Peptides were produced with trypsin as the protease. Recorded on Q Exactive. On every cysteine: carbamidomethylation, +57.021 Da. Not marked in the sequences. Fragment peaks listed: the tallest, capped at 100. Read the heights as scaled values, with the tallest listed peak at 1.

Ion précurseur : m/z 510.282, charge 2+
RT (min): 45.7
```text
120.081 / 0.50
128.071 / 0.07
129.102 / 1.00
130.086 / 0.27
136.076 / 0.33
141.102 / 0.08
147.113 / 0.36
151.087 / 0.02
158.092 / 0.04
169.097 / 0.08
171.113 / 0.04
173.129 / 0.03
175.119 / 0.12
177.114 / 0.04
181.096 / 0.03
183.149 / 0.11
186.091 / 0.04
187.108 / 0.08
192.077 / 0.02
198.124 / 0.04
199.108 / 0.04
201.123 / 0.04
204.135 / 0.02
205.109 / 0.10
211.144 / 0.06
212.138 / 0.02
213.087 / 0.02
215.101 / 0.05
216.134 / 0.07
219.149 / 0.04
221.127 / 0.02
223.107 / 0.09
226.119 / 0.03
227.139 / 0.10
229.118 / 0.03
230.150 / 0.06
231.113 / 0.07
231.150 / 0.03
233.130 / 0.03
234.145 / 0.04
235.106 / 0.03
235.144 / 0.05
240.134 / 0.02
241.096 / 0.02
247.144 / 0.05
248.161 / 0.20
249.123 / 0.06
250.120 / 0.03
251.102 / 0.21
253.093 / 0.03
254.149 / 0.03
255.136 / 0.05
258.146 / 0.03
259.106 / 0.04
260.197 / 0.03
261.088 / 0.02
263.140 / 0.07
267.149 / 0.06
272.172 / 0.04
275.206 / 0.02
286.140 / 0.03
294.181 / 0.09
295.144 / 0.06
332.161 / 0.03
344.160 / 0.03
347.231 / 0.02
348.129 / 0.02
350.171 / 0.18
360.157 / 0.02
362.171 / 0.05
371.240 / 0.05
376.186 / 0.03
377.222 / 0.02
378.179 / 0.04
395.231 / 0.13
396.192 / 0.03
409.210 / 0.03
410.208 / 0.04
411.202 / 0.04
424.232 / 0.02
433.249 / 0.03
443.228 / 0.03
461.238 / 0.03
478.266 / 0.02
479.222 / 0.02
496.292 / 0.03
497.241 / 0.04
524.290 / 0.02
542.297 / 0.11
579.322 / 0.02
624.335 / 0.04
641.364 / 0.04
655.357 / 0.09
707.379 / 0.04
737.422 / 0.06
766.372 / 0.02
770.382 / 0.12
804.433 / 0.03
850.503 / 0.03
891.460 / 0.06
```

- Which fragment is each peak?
  147.11 y1, 248.16 y2, 395.23 y3, 542.30 y4, 641.36 y5, 804.43 y6, 891.46 y7, 216.13 b2, 478.27 b4, 129.10 y1-H2O, 130.09 y1-NH3, 230.15 y2-H2O, 377.22 y3-H2O, 524.29 y4-H2O, 263.14 y4-NH3++, 624.34 y5-NH3, 198.12 b2-H2O, 199.11 b2-NH3, 362.17 b3-NH3, 461.24 b4-NH3, 332.16 int(SYV-H2O), 350.17 int(SYV), 378.18 int(FFT-H2O), 396.19 int(FFT), 410.21 int(YVF), 497.24 int(SYVF), 120.08 F immonium, 136.08 Y immonium

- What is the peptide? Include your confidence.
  {"KSYVFFTK": "99%"}

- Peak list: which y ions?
  y1, y2, y3, y4, y5, y6 and y7.

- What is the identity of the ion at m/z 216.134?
  m/z 216.134 is due to b2, that is, the first 2 residues (KS), charge 1+.

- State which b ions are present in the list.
  b2 and b4.

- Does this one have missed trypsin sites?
  Missed cleavage count: 1; located after K1.